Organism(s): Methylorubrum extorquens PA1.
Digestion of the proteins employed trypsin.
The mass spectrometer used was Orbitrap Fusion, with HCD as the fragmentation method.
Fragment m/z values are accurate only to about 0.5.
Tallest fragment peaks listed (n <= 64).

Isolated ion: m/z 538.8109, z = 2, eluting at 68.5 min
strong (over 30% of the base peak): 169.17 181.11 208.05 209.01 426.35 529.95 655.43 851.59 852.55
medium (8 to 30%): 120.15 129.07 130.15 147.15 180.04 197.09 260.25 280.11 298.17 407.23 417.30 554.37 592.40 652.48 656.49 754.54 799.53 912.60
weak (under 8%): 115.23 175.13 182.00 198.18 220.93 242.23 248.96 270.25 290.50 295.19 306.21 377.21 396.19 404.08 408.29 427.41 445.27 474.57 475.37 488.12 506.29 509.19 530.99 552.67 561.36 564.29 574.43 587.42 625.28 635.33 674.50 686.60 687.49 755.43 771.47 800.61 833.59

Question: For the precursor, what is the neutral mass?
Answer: Mass (neutral) 1075.607 Da, computed as (m/z − 1.00728) × 2.

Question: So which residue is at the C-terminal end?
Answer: Lysine, i.e. K.

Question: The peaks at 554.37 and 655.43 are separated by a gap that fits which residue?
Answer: The observed gap, 101.06, agrees with the residue mass of threonine (T), 101.05.

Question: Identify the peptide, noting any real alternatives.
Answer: QPPVTFFLK
Conf.: firm, 99%

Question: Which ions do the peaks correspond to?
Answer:
imm. F: 120.15
y1-H2O+: 129.07
y1-NH3+: 130.15
y1+: 147.15
b2-H2O+: 208.05
y2-H2O+: 242.23
y2+: 260.25
a3+: 295.19
b3-NH3+: 306.21
y3+: 407.23
y3+ iso1: 408.29
y7-H2O++: 417.30
y7++: 426.35
b5-NH3+: 506.29
precursor-H2O++: 529.95
y4+: 554.37
b6-H2O+: 652.48
y5+: 655.43
y5+ iso1: 656.49
y6+: 754.54
y6+ iso1: 755.43
b7-H2O+: 799.53
b7-H2O+ iso1: 800.61
y7-H2O+: 833.59
y7+: 851.59
y7+ iso1: 852.55
b8-H2O+: 912.60

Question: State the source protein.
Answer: Large ribosomal subunit protein uL11 (rplK, A9W8M0), residues 73 to 81.

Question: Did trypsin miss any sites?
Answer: Count: 0.

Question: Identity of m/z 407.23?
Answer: Peak m/z 407.23 -> y3+: the last 3 residues (FLK), charge 1+.

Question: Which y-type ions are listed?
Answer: y1, y2, y3, y4, y5, y6 and y7.